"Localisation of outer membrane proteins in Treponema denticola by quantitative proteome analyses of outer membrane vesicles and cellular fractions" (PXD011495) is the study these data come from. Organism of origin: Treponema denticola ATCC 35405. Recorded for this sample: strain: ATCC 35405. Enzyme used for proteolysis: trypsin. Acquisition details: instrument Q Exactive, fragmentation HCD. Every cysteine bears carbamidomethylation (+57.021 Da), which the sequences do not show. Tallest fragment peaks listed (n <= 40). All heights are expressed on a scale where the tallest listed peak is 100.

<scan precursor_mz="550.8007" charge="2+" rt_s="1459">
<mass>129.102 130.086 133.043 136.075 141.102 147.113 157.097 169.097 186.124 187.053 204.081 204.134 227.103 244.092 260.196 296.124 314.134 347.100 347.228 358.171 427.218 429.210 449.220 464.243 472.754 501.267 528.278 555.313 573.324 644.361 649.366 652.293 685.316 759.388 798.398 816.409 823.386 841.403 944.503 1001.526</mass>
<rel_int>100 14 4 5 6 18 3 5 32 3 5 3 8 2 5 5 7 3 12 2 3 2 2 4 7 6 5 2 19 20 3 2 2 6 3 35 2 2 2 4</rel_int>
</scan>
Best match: VGKGDAPESLK [99%]
Calculated monoisotopic mass: 1099.5873 Da; Precursor error: -0.4 ppm; Share of listed intensity explained: 91%; Backbone bonds with an ion: 9 of 10; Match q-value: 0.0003; Protein's organism: Treponema denticola; Order taken from the database: P7-E8
Peak annotations:
| m/z | ion |
|---|---|
| 147.113 | y1 |
| 260.196 | y2 |
| 347.228 | y3 |
| 573.324 | y5 |
| 644.361 | y6 |
| 759.388 | y7 |
| 816.409 | y8 |
| 944.503 | y9 |
| 472.754 | y9²⁺ |
| 1001.526 | y10 |
| 501.267 | y10²⁺ |
| 157.097 | b2 |
| 528.278 | b6 |
| 841.403 | b9 |
| 130.086 | y1-NH3 |
| 555.313 | y5-H2O |
| 798.398 | y8-H2O |
| 464.243 | y9-NH3²⁺ |
| 823.386 | b9-H2O |
| 129.102 | a2 |
| 141.102 | internal AP-CO |
| 169.097 | internal AP |
| 186.124 | internal GK |
| 227.103 | internal PE |
| 244.092 | internal GDA |
| 296.124 | internal PES-H2O |
| 314.134 | internal PES |
| 358.171 | internal GKGD |
| 427.218 | internal PESL |